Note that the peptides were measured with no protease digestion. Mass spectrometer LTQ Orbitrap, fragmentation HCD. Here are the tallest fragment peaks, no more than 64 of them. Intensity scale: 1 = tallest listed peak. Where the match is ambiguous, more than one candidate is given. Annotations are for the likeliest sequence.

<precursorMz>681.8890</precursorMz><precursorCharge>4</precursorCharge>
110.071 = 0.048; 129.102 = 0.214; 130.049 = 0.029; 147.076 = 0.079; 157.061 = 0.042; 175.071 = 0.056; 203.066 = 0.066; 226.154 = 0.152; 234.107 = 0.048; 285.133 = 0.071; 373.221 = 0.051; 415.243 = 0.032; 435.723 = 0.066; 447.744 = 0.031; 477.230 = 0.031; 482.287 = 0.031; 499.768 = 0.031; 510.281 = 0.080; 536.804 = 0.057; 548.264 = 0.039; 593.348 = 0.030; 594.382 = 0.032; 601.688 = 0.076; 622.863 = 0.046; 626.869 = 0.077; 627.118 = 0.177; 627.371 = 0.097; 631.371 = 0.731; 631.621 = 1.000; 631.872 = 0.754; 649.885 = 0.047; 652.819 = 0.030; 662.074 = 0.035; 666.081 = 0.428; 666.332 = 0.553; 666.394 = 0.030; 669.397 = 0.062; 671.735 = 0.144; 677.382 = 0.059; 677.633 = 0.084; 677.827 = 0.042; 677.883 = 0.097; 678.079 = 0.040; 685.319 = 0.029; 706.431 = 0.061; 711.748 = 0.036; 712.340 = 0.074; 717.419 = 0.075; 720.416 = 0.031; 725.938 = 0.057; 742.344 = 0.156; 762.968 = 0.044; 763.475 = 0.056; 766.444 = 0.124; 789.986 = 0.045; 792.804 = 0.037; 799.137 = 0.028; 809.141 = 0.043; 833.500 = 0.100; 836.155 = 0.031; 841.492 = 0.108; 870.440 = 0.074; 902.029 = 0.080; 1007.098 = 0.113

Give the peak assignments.
y1 at 147.076 | y2 at 234.107 | y4 at 477.230 | y5 at 548.264 | y6 at 685.319 | y7 at 742.344 | y8 at 870.440 | y8^2 at 435.723 | y9^2 at 499.768 | y12^2 at 669.397 | y13^2 at 725.938 | y14^2 at 789.986 | y15^2 at 833.500 | y16^2 at 902.029 | y16^3 at 601.688 | y18^2 at 1007.098 | y18^3 at 671.735 | y19^3 at 717.419 | y20^3 at 766.444 | y21^3 at 809.141 | y22^3 at 841.492 | y22^4 at 631.371 | b2 at 203.066 | b6 at 712.340 | b21^3 at 792.804 | y1-17 at 130.049 | a2 at 175.071 | p-18^4 at 677.382 | p-17^4 at 677.633 | internal-PKF at 373.221 | internal-PKFH at 510.281 | internal-PKFHPL at 720.416 | H immonium at 110.071 | y22^4 iso1 at 631.621 | y22^4 iso2 at 631.872 | p-17^4 iso1 at 677.883

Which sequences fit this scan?
1. SDPKFHPLHSKIIIIKKGHAKDSQ | 99%